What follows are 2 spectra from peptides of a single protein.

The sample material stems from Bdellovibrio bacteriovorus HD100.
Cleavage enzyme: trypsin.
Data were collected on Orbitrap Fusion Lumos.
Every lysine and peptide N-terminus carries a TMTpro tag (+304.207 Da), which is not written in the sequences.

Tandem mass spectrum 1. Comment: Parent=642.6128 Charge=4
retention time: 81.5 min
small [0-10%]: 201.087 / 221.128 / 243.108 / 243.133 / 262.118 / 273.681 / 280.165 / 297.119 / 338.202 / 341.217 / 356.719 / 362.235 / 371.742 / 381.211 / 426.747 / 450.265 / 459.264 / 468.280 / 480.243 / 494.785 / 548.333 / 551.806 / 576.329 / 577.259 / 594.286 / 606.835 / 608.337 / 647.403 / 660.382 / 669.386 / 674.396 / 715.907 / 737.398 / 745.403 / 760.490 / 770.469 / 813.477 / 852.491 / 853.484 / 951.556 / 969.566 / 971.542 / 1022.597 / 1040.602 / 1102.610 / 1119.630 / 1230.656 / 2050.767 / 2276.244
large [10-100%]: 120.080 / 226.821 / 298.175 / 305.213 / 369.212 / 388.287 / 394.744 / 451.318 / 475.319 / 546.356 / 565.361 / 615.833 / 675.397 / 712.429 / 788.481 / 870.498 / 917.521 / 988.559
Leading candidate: GLAELEANQPSLAVGTFNK - firm, 99%
Peak annotations:
  675.397 b4
  565.361 y2
  451.318 y1
  788.481 b5
  546.356 b3
  870.498 y5
  917.521 b6
  712.429 y3
  475.319 b2
  369.212 internal PSLA
  120.080 imm(F)
  305.213 intact tag
  988.559 b7
  298.175 internal PSL
  969.566 y6
  1230.656 b9
  852.491 y5-H2O
  243.133 internal EL
  548.333 y2-NH3
  1102.610 b8
  280.165 internal PSL-H2O
  243.108 internal NQ
  813.477 y4
  362.235 b1
  341.217 internal LAVG
  951.556 y6-H2O
  1040.602 y7
  468.280 internal PSLAV
  262.118 internal FN
  426.747 y5-H2O++
  660.382 y10-H2O++
  647.403 a4
  356.719 y3++
  760.490 a5
  669.386 y10++
  1022.597 y7-H2O
  201.087 internal AE
  770.469 b5-H2O

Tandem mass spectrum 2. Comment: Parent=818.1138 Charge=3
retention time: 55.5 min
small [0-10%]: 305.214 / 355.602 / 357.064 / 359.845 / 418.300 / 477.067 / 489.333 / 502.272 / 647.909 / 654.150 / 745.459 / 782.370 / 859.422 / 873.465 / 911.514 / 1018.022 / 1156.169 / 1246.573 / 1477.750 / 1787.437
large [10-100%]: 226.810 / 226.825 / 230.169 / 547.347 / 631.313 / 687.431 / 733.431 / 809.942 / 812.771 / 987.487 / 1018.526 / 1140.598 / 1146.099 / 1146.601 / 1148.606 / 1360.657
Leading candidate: IAGKDISGDQIDENVNR - firm, 99%
Peak annotations:
  631.313 y5
  987.487 y8
  547.347 b5++
  733.431 b9++
  1018.526 y16++ 13C
  1246.573 y11
  418.300 b1
  911.514 b12++
  502.272 y4
  859.422 y7
  305.214 intact tag
  1018.022 y16++
  489.333 b2

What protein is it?
Tetratricopeptide repeat protein (Bd0831, Q6MPL8).

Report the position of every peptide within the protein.
GLAELEANQPSLAVGTFNK (201-219), IAGKDISGDQIDENVNR (479-495).

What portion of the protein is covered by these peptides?
Residues covered: 36; residues in the protein: 529; coverage: 7%.